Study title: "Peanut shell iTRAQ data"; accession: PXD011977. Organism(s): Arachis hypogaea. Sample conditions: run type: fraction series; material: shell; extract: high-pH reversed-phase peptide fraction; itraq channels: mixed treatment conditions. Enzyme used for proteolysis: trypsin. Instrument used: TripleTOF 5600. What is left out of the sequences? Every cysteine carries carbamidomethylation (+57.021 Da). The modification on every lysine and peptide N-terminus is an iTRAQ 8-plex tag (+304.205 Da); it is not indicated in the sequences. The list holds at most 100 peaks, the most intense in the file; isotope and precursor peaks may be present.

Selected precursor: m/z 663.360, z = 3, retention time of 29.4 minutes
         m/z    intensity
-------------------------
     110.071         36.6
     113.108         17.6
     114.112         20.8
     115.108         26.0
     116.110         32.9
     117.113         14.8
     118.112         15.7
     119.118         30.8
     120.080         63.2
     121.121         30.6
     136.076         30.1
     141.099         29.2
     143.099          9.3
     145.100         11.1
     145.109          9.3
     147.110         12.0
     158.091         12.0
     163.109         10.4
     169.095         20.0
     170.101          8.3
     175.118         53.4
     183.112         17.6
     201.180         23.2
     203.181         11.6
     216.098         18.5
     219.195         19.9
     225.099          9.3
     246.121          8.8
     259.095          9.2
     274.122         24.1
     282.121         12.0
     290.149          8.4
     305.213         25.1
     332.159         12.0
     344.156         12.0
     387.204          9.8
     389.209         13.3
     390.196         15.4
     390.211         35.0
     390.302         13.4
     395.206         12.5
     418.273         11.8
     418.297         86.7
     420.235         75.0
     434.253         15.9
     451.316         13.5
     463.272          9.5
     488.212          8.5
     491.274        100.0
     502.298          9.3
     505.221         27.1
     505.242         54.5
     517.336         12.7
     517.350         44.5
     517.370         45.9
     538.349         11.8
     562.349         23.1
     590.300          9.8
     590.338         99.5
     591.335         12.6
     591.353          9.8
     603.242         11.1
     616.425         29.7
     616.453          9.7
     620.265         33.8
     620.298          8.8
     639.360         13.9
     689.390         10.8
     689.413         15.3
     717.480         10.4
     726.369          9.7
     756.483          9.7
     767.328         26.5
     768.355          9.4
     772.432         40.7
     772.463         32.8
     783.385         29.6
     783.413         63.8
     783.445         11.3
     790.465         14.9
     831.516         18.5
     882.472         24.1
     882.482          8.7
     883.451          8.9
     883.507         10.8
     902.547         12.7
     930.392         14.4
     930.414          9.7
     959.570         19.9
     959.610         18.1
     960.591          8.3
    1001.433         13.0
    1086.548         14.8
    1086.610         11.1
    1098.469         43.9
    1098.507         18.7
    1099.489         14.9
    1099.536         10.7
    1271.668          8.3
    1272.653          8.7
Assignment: IVVTGGAGFVGSHLVDR
Estimated probability: 99%
Formula: C82[13C]7H146N25[15N]O25
Calculated mass: 1987.1158 Da
Matched intensity: 35%
Cleavages seen: 15 of 16
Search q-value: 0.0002
Fragment assignments: 418.297 (b1) | 783.413 (y7) | 175.118 (y1) | 517.370 (b2) | 110.071 (imm(H)) | 116.110 (reporter) | 119.118 (reporter) | 121.121 (reporter) | 616.425 (b3) | 115.108 (reporter) | 305.213 (cleaved tag) | 114.112 (reporter) | 959.570 (b8) | 216.098 (int TGG) | 831.516 (b6) | 113.108 (reporter) | 118.112 (reporter) | 117.113 (reporter) | 1086.548 (y10) | 639.360 (y5) | 390.302 (a1) | 389.209 (y3) | 902.547 (b7) | 395.206 (int GSHL) | 282.121 (int GSH) | 158.091 (y1-NH3) | 717.480 (b4) | 756.483 (b5-H2O) | 726.369 (y6) | 502.298 (y4) | 882.482 (y8) | 1272.653 (y13 M+1) | 290.149 (y2) | 1271.668 (y13)